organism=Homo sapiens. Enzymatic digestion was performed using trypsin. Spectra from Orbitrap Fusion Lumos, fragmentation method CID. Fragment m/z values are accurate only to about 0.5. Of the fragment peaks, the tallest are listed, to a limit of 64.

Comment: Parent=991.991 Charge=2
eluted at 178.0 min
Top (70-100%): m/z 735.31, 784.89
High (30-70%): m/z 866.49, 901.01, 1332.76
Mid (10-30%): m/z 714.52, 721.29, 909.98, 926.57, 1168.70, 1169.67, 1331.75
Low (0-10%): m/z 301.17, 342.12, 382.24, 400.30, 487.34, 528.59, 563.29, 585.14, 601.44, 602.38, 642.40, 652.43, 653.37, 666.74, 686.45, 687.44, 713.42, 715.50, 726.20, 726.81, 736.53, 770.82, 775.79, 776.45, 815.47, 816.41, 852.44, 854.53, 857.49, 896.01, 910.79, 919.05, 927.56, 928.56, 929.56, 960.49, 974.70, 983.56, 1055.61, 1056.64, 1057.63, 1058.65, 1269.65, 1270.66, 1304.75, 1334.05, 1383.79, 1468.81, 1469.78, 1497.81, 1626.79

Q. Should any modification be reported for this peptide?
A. Yes, modified as follows: a TMT 6/10/11-plex tag on the N-terminus.

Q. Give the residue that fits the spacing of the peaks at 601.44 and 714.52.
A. Observed 113.08, residue mass 113.08, matched to leucine or isoleucine (L/I).

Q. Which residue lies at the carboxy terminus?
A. Phenylalanine, i.e. F.

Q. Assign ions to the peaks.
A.
ion	m/z
y5	652.43
y6 +Y	815.47
y10	1269.65
b2 +[TMT6plex]-QE	487.34
b3 +N	601.44
b4 +L	714.52
b6 +PD	926.57
b7 +E	1055.61
b8 +I	1168.70
b9 +Y	1331.75
b10 +H	1468.81
b10++	735.31
b11++ +V	784.89
a4	686.45
b3 isotope	602.38
b4 isotope	715.50
b6 isotope	927.56

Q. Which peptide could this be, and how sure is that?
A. {"[TMT6plex]-QENLPDEIYHVYSF": "99%"}